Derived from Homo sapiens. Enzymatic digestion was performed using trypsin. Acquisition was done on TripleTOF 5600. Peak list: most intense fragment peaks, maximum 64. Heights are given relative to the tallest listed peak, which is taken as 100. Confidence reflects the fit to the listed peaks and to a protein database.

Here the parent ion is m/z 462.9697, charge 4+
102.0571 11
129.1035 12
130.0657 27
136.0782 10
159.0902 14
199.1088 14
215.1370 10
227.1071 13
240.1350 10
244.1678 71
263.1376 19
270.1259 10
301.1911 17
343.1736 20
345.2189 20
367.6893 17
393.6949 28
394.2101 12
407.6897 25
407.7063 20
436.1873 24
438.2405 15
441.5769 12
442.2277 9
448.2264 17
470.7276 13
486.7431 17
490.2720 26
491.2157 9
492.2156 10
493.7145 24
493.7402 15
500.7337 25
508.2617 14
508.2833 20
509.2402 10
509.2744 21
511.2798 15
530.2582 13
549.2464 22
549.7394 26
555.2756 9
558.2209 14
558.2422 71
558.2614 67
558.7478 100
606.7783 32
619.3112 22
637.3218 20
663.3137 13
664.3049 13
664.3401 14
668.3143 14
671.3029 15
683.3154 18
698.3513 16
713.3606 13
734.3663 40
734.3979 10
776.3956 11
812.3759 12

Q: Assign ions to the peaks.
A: y2 +PK (244.1678); y3 +T (345.2189); y4 +Y (508.2833); y5 +E (637.3218); y6 +P (734.3663); y6(2+) (367.6893); b2(2+) +RN (136.0782); b5(2+) +REE (343.1736); b6(2+) +E (407.6897); b7(2+) +W (500.7337); b8(2+) +D (558.2422); b9(2+) +P (606.7783); b10(2+) +E (671.3029); y1-18 (129.1035); y4-18 (490.2720); y5-18 (619.3112); y8-18(2+) (509.2402); b5-17 (668.3143); b7-17(2+) (492.2156); b8-18(2+) (549.2464); b8-17(2+) (549.7394); internal TP (199.1088); internal PEYT (491.2157); immonium W (159.0902)

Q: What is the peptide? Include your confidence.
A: RNREEEWDPEYTPK
Match confidence: highly likely

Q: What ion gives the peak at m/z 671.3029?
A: m/z 671.3029 = b10(2+); the first 10 residues (RNREEEWDPE), charge 2+.

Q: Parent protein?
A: Thyroid hormone receptor-associated protein 3 (THRAP3, Q9Y2W1), residues 863 to 876.

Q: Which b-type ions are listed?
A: b2, b5, b6, b7, b8, b9 and b10.